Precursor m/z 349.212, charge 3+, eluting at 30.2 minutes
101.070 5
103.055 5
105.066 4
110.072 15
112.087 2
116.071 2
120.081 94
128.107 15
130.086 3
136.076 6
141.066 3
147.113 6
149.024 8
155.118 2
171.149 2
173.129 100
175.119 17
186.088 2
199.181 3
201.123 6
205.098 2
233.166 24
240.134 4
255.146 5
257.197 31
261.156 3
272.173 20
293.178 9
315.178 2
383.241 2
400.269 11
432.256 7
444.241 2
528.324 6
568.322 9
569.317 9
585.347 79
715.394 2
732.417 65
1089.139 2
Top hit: SILFGQKPR
Confidence in the match: 99%
Competing matches: none close
PTMs: none
Formula: C48H80N14O12
Theoretical neutral mass: 1044.6080 Da
Matched intensity: 73%
Backbone bonds with an ion: 7 of 8
From protein: HD-GYP domain-containing protein (HMPREF9195_00153, A0AA87NPG3)
Labelled peaks: 173.129 [a2], 120.081 [Imm-F], 585.347 [y5], 732.417 [y6], 272.173 [y2], 175.119 [y1], 400.269 [y3], 293.178 [y5++], 568.322 [y5-NH3], 201.123 [b2], 528.324 [y4], 101.070 [Imm-Q], 255.146 [y2-NH3], 715.394 [y6-NH3], 112.087 [Imm-R-NH3], 205.098 [int. FG], 186.088 [int. GQ], 383.241 [y3-NH3]

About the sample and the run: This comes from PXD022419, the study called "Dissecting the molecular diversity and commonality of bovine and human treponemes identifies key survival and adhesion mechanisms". Sample conditions: material: cell pellet. Enzymatic digestion was performed using trypsin. For these measurements the instrument was Q Exactive.